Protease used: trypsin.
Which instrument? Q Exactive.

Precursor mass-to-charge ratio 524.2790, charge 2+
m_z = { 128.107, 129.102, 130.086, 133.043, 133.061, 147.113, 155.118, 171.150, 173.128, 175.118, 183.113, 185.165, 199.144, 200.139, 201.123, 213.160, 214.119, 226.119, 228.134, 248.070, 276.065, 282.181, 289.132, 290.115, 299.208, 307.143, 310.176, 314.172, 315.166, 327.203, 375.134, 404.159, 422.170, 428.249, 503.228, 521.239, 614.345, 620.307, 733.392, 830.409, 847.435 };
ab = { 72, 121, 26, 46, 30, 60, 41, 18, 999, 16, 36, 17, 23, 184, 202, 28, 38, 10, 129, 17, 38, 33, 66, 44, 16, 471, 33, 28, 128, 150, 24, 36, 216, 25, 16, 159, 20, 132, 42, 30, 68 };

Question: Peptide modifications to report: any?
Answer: Yes, modified as follows: carbamidomethylation on C8.

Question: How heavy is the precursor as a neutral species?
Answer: 1046.543 Da, from (m/z − 1.00728) × 2.

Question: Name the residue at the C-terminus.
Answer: K = lysine.

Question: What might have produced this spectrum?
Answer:
#1 TVNLVVDC(cam)K - 0.99

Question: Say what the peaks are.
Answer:
mz,ion
147.113,y1 +K
307.143,y2 +C(cam)
422.170,y3 +D
521.239,y4 +V
620.307,y5 +V
733.392,y6 +L
847.435,y7 +N
201.123,b2 +TV
315.166,b3 +N
428.249,b4 +L
129.102,y1-H2O
130.086,y1-NH3
289.132,y2-H2O
290.115,y2-NH3
404.159,y3-H2O
503.228,y4-H2O
830.409,y7-NH3
183.113,b2-H2O
173.128,a2
171.150,internal VV-CO
185.165,internal LV-CO
199.144,internal VV
200.139,internal NL-CO
213.160,internal LV
214.119,internal VN
228.134,internal NL
248.070,internal DC(cam)-CO
276.065,internal DC(cam)
314.172,internal VVD
327.203,internal VNL
375.134,internal VDC(cam)
133.043,imm C(cam)

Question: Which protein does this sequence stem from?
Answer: Glycine reductase complex proprotein GrdE2 (grdE-2, Q73KU7), residues 132 to 140.

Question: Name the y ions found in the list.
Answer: y1, y2, y3, y4, y5, y6 and y7.

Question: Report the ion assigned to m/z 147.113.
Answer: The ion observed at m/z 147.113 is y1. It represents the last residue (K), charge 1+.

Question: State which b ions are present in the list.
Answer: b2, b3 and b4.